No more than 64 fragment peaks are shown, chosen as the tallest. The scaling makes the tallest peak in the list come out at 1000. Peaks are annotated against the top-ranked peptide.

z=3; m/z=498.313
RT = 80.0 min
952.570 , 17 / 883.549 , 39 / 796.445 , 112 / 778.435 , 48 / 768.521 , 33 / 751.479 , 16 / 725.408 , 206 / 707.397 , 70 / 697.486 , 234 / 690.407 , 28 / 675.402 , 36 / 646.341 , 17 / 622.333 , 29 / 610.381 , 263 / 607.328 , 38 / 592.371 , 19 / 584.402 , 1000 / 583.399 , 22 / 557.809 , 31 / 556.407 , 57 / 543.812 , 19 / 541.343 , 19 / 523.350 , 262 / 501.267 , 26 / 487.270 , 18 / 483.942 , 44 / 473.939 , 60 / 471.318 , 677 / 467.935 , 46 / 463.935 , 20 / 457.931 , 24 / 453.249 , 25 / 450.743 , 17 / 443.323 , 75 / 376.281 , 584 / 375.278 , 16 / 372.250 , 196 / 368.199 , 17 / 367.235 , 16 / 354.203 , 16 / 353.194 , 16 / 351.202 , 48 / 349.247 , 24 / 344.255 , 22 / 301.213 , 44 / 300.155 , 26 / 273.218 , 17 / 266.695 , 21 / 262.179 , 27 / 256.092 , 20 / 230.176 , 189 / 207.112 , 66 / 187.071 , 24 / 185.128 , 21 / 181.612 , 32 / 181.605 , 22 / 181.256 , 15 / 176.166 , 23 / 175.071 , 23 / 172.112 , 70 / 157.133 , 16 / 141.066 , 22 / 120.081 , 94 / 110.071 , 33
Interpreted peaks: 120.081 (Imm-F), 157.133 (int(LA-28)), 185.128 (int(LA)), 187.071 (int(AD)), 262.179 (y2^2+), 273.218 (a1), 301.213 (b1), 344.255 (a2), 354.203 (y4-18^2+), 372.250 (b2), 376.281 (y1), 443.323 (a3), 471.318 (b3), 523.350 (y2), 556.407 (a4), 584.402 (b4), 592.371 (y3-18), 610.381 (y3), 697.486 (b5), 707.397 (y4-18), 725.408 (y4), 768.521 (b6), 778.435 (y5-18), 796.445 (y5), 883.549 (b7), 952.570 (b8-18)
Best match: (tmt)-AAVLLADSFK(tmt), probability 99%
PTMs: a TMT 6/10/11-plex tag on the N-terminus and a TMT 6/10/11-plex tag on K10
Chemical formula: C64[13C]8H119N13[15N]2O18
Monoisotopic mass: 1491.9067 Da
Cleavages seen: 9 of 9
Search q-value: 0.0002
From protein: Phosphoheptose isomerase (gmhA, P63225)
Protein positions: 33-42
Protein's organism: Escherichia coli
Residues whose order the peaks leave open: none

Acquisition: The sample derives from Escherichia coli. Recorded for this sample: strain: DH5-alpha; material: cell lysate digest; medium: LB broth. The proteins were cleaved with trypsin. MS instrument: Orbitrap Fusion | fragmentation: HCD.